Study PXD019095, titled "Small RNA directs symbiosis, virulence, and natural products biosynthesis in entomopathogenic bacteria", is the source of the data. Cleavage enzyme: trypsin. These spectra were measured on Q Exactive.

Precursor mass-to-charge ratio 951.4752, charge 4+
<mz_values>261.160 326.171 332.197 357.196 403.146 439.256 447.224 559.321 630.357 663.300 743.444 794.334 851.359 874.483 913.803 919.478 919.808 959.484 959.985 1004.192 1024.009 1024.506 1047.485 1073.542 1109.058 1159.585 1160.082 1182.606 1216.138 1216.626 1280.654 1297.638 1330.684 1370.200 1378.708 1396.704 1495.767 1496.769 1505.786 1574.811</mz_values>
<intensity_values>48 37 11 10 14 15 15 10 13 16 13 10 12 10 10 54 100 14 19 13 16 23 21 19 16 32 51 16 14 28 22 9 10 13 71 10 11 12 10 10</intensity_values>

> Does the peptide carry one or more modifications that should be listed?
No reportable modification.

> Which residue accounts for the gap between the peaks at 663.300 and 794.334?
The spacing of 131.034 matches methionine (M), whose residue mass is 131.040.

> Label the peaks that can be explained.
559.321 [y5], 630.357 [y6 +A], 743.444 [y7 +L], 874.483 [y8 +M], 1182.606 [y11 +GNH], 1297.638 [y12 +D], 1396.704 [y13 +V], 1495.767 [y14 +V], 959.484 [y18^2], 1024.009 [y19^2 +E], 1073.542 [y20^2 +V], 1109.058 [y21^2 +A], 1159.585 [y22^2 +T], 1216.138 [y23^2 +I], 1280.654 [y24^2 +E], 1378.708 [y26^2 +PV], 919.478 [y26^3], 261.160 [b2 +FL], 332.197 [b3 +A], 447.224 [b4 +D], 663.300 [b6 +TD], 794.334 [b7 +M], 851.359 [b8 +G], 1047.485 [b10 +PV], 1370.200 [y26-NH3^2], 1496.769 [y29-NH3^2], 326.171 [int(PVE)], 403.146 [int(ADTD)], 439.256 [int(PVEI)], 919.808 [y26^3 M+1], 959.985 [y18^2 M+1], 1024.506 [y19^2 M+1], 1160.082 [y22^2 M+1], 1216.626 [y23^2 M+1]

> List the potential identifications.
1) FLADTDMGPVPVEITAVEGEHVVVDGNHMLAGQNLK - 0.99

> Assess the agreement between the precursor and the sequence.
The calculated m/z equals 951.4749; accordingly, the error equals +0.3 ppm.